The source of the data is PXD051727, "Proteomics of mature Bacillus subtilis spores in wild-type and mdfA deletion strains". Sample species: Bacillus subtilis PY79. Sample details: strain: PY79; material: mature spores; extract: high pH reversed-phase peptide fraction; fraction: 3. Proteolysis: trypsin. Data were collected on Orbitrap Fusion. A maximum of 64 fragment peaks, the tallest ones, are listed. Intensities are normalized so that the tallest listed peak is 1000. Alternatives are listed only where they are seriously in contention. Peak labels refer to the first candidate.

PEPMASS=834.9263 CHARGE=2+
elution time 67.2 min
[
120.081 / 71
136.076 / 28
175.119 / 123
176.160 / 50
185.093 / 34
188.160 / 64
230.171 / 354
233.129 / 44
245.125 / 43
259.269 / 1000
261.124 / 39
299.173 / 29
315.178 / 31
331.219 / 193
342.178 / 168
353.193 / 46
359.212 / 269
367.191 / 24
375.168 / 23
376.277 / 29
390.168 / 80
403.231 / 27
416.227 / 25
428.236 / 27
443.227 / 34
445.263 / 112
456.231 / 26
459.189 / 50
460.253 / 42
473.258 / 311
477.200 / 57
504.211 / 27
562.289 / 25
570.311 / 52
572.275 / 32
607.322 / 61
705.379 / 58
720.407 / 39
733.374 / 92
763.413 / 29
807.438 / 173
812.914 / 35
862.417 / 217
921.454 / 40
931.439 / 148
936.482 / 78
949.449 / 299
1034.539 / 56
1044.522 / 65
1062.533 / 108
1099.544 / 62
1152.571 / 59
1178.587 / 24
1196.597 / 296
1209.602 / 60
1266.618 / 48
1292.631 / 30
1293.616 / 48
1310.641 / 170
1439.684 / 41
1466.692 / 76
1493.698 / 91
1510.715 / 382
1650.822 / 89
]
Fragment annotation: y1 +R at 175.119, y4 +TPS at 460.253, y5 +F at 607.322, y6 +I at 720.407, y7 +S at 807.438, y8 +E at 936.482, y9 +Y at 1099.544, y10 +P at 1196.597, b1 +[TMT6plex]-E at 359.212, b2 +N at 473.258, b3 +P at 570.311, b4 +Y at 733.374, b5 +E at 862.417, b6 +S at 949.449, b7 +I at 1062.533, b8 +F at 1209.602, b9 +T at 1310.641, y2-NH3 at 245.125, y3-NH3 at 342.178, y4-NH3 at 443.227, y10-H2O at 1178.587, b2-NH3 at 456.231, b6-H2O at 931.439, b7-H2O at 1044.522, b9-H2O at 1292.631, b9-NH3 at 1293.616, a1 at 331.219, a2 at 445.263, a4 at 705.379, a6 at 921.454, a7 at 1034.539, int. PS at 185.093, int. PY-CO at 233.129, int. PY at 261.124, int. NPY at 375.168, int. PYE at 390.168, int. PYES at 477.200, int. NPYE at 504.211, F immonium at 120.081, Y immonium at 136.076, tag ion at 230.171
Call: [TMT6plex]-ENPYESIFTPSR
Assignment confidence: 0.99
Modified residues: a TMT 6/10/11-plex tag on the N-terminus | Chemical formula: C72[13C]4H114N17[15N]O24 | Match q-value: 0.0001 | Protein match: Putative Rieske 2Fe-2S iron-sulfur protein YhfW (yhfW, O07622) | Taxon: Bacillus subtilis | Residues whose order the peaks leave open: P10-S11